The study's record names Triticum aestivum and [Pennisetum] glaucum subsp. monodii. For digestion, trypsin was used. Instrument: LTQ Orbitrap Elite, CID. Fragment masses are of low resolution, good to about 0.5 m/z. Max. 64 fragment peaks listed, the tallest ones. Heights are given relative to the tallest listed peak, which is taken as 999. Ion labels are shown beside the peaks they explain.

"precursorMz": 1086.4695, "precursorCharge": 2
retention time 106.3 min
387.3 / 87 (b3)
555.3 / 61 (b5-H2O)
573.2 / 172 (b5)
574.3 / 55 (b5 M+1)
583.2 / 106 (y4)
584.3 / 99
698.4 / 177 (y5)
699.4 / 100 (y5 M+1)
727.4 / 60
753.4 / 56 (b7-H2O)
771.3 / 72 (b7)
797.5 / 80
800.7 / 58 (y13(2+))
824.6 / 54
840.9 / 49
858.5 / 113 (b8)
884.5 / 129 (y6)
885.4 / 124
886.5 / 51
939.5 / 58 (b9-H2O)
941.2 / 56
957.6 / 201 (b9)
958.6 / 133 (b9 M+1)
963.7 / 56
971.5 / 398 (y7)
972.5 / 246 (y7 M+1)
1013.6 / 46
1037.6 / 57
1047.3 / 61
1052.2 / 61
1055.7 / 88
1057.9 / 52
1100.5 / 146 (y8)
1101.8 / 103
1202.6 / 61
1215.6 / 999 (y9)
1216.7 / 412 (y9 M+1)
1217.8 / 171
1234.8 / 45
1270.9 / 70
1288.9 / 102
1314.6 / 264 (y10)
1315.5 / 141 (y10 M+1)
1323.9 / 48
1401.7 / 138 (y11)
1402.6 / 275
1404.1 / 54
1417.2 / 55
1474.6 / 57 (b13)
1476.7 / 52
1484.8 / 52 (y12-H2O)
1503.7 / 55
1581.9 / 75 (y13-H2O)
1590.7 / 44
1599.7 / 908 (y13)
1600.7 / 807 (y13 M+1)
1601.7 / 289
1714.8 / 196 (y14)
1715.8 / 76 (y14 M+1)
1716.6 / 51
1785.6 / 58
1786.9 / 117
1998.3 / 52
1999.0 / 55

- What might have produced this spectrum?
  AWEADPTSVDESWDNFFR
Estimated probability: 0.99
Alternatives: none